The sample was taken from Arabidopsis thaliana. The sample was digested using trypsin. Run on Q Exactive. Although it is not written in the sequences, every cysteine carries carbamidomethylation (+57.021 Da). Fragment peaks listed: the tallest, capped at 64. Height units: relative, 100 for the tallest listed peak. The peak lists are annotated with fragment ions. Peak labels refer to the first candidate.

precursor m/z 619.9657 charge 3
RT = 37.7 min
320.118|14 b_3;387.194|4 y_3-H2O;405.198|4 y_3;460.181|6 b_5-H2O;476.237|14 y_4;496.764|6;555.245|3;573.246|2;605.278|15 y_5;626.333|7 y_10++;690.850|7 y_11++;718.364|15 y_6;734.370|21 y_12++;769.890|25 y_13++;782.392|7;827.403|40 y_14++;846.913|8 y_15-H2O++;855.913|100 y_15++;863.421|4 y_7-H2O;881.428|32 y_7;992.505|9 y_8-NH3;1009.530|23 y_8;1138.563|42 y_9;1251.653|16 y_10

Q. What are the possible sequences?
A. FGDASEIEKYLEAEEK (confidence 0.99)